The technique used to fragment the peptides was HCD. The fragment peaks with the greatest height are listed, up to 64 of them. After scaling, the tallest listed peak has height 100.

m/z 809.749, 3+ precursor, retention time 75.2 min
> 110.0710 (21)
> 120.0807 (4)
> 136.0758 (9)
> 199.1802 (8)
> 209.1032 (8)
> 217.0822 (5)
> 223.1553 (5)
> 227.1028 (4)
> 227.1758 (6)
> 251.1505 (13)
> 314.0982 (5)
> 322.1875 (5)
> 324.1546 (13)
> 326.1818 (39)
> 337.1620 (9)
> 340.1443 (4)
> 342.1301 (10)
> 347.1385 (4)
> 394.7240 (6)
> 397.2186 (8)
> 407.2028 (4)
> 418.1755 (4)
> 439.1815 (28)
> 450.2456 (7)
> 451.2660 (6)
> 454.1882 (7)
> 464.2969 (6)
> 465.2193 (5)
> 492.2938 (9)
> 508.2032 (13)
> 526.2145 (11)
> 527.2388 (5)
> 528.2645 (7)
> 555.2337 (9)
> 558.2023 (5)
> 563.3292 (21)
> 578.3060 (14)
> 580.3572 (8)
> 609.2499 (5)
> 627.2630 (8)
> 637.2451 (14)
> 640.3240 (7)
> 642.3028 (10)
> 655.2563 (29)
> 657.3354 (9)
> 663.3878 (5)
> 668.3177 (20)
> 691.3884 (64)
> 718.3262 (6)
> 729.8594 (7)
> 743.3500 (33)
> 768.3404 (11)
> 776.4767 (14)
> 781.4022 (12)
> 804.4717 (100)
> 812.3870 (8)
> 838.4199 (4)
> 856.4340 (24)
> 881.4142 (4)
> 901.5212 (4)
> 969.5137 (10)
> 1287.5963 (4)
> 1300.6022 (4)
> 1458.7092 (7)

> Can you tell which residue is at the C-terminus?
Glycine, G.

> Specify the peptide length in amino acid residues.
The peptide is 22 residues long.

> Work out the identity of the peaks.
326.1818 y3 +HLG
397.2186 y4 +A
528.2645 y5 +M
642.3028 y6 +N
743.3500 y7 +T
856.4340 y8 +I
969.5137 y9 +I
812.3870 y15 2+
227.1758 b2 +LI
492.2938 b4 +QH
563.3292 b5 +A
691.3884 b6 +Q
804.4717 b7 +I
901.5212 b8 +P
451.2660 b8 2+
1458.7092 b13
729.8594 b13 2+
838.4199 y8-H2O
199.1802 a2
464.2969 a4
776.4767 a7
209.1032 HA internal
217.0822 SE internal
223.1553 HL-CO internal
227.1028 PE internal
251.1505 HL internal
322.1875 AHL internal
324.1546 PPE internal
337.1620 QHA internal
340.1443 MAH internal
342.1301 PED internal
347.1385 TNM internal
418.1755 TNMA internal
439.1815 PPED internal
450.2456 IQHA internal
454.1882 NMAH internal
465.2193 QHAQ internal
526.2145 PPEDS internal
558.2023 PEDSE internal
655.2563 PPEDSE internal
110.0710 immonium H

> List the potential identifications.
LIQHAQIPPEDSEIITNMAHLG (99%)

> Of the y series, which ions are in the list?
y3, y4, y5, y6, y7, y8, y9 and y15.

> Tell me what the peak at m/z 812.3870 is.
The ion at m/z 812.3870 is y15 2+, corresponding to the last 15 residues (PPEDSEIITNMAHLG), charge 2+.

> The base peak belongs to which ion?
The peak at m/z 804.4717 comes from b7, that is, the first 7 residues (LIQHAQI), charge 1+.